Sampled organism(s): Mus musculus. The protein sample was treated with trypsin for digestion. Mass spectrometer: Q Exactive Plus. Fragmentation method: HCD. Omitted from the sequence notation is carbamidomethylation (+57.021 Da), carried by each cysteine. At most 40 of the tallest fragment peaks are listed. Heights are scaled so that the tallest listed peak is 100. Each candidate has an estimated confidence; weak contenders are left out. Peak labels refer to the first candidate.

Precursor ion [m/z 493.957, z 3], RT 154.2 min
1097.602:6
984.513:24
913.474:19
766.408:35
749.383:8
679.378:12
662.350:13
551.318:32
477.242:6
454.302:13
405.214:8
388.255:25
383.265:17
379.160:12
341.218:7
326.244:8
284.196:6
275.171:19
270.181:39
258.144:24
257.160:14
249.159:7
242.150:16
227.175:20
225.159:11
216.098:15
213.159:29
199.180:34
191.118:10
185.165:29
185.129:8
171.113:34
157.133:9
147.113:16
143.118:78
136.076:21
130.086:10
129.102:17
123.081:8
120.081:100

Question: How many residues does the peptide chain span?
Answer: The peptide has 13 residues.

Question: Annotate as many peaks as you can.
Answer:
  147.113 y1+
  275.171 y2+
  388.255 y3+
  551.318 y4+
  679.378 y5+
  766.408 y6+
  913.474 y7+
  984.513 y8+
  1097.602 y9+
  171.113 b2+
  270.181 b3+
  383.265 b4+
  129.102 y1-H2O+
  130.086 y1-NH3+
  257.160 y2-H2O+
  258.144 y2-NH3+
  662.350 y5-NH3+
  749.383 y6-NH3+
  143.118 a2+
  157.133 int IA-CO
  185.129 int IA
  185.165 int LV-CO
  199.180 int LI-CO
  213.159 int LV
  216.098 int SQ
  227.175 int LI
  242.150 int LQ
  326.244 int LVL
  379.160 int SQY
  405.214 int QYL
  120.081 Imm-F
  136.076 Imm-Y

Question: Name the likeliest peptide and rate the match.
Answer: GLVLIAFSQYLQK
Posterior probability: 99%

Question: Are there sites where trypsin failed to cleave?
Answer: No site was missed.

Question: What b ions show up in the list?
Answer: b2, b3 and b4.